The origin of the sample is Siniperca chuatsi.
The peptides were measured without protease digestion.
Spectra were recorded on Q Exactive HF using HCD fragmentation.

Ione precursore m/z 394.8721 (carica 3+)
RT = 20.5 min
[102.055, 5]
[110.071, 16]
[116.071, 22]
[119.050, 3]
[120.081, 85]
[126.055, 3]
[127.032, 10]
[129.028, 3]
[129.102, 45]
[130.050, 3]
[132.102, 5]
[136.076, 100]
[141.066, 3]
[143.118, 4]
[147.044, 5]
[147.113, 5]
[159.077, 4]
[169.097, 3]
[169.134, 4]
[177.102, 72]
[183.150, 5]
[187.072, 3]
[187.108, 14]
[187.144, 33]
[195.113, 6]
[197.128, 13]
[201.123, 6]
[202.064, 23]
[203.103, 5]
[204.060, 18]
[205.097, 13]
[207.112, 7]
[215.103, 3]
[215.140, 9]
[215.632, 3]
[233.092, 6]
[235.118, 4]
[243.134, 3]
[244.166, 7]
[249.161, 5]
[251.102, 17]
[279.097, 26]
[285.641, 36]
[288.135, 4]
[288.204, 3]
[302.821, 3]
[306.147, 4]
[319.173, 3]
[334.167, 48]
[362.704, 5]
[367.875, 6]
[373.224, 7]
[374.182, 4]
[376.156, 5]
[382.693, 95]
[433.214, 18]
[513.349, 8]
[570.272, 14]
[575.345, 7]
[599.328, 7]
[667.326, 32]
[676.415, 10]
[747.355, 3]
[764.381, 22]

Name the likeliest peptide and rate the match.
GFTLPPHNSRG - firm, 99%

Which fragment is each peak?
319.173: y3, 433.214: y4, 570.272: y5, 285.641: y5^2+, 667.326: y6, 334.167: y6^2+, 764.381: y7, 382.693: y7^2+, 205.097: b2, 306.147: b3, 747.355: y7-17, 374.182: y7-17^2+, 288.135: b3-18, 177.102: a2, 187.144: int TL-28, 195.113: int PP, 197.128: int TL-18, 215.140: int TL, 235.118: int PH, 110.071: immonium H, 120.081: immonium F

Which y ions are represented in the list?
y3, y4, y5, y6 and y7.

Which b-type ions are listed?
b2 and b3.